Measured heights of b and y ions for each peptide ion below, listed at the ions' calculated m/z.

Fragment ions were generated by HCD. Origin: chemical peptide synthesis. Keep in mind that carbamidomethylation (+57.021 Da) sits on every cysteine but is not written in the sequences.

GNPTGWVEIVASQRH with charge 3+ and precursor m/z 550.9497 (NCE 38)
156.077	28	y1
172.072	27	b2
264.138	6	y4 2+
269.124	2	b3
299.656	10	y5 2+
312.178	6	y2
349.191	7	y6 2+
370.172	3	b4
405.733	3	y7 2+
440.236	9	y3
470.254	3	y8 2+
519.788	4	y9 2+
527.268	45	y4
598.306	100	y5
612.828	2	y10 2+
641.339	3	y11 2+
691.862	2	y12 2+
697.374	66	y6
740.389	2	y13 2+
810.458	28	y7
939.501	38	y8
1038.569	18	y9
1224.648	2	y10
1281.670	5	y11
1382.718	2	y12

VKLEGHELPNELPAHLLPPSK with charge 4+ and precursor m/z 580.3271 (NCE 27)
147.113	4	y1
228.171	17	b2
331.198	4	y3
332.692	7	b6 2+
341.255	2	b3
396.242	9	y7 2+
397.214	24	b7 2+
428.250	46	y4
453.756	41	b8 2+
471.601	52	y13 3+
480.287	26	y9 2+
502.282	4	b9 2+
509.296	4	y14 3+
536.829	15	y10 2+
541.334	11	y5
555.630	13	b15 3+
559.304	4	b10 2+
593.325	13	b16 3+
597.997	4	y16 3+
601.351	4	y11 2+
617.004	11	y17 3+
623.825	17	b11 2+
631.019	7	b17 3+
658.372	9	y12 2+
660.018	11	y18 3+
664.378	7	b6
680.367	13	b12 2+
697.713	100	y19 3+
706.898	78	y13 2+
740.411	15	y20 3+
763.440	9	y14 2+
764.412	7	b14 2+
791.477	4	y7
793.420	9	b7
827.962	4	y15 2+
832.941	9	b15 2+
862.515	2	y8
906.504	17	b8
946.025	4	b17 2+
959.567	20	y9

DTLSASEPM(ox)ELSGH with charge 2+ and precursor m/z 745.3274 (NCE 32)
156.077	19	y1
213.098	12	y2
217.082	48	b2
300.130	26	y3
330.166	13	b3
393.676	16	y7 2+
413.214	17	y4
417.198	16	b4
488.235	6	b5
542.257	12	y5
575.267	4	b6
689.292	5	y6
786.345	100	y7
915.388	11	y8
948.398	2	b9
1002.420	36	y9
1073.457	19	y10
1160.489	26	y11
1273.573	2	y12

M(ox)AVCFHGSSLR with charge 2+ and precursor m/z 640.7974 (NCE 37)
175.119	33	y1
219.080	42	b2
318.148	45	b3
328.677	27	y6 2+
402.212	6	y7 2+
462.267	7	y4
482.227	31	y8 2+
519.289	66	y5
531.761	14	y9 2+
567.280	12	y10 2+
656.347	66	y6
803.416	51	y7
963.447	100	y8
1062.515	34	y9
1133.552	11	y10

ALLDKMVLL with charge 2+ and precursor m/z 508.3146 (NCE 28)
132.102	59	y1
185.128	69	b2
245.186	38	y2
298.213	7	b3
386.225	3	b7 2+
413.239	5	b4
416.254	5	y7 2+
442.767	2	b8 2+
472.796	2	y8 2+
475.295	1	y4
541.334	7	b5
603.390	8	y5
672.375	28	b6
718.417	40	y6
771.443	100	b7
831.501	97	y7
884.527	54	b8
944.585	3	y8

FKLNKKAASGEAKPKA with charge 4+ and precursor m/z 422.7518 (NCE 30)
158.105	3	y3 2+
218.150	10	y2
222.152	3	y4 2+
257.671	35	y5 2+
276.171	25	b2
315.203	76	y3
350.703	8	y7 2+
353.205	6	y11 3+
380.247	7	b6 2+
389.255	10	b3
392.224	4	b11 3+
394.219	50	y8 2+
415.766	6	b7 2+
429.738	15	y9 2+
433.917	12	y13 3+
443.298	14	y4
451.285	6	b8 2+
465.256	18	y10 2+
471.612	100	y14 3+
490.952	3	b14 3+
494.801	3	b9 2+
503.298	7	b4
514.310	76	y15 3+
523.311	12	b10 2+
529.304	17	y11 2+
533.651	10	b15 3+
587.833	19	b11 2+
593.351	12	y12 2+
623.351	7	b12 2+
631.393	6	b5
643.377	6	y6
650.373	12	y13 2+
687.399	3	b13 2+
700.399	15	y7
706.915	4	y14 2+
787.431	17	y8
858.468	7	y9
929.505	4	y10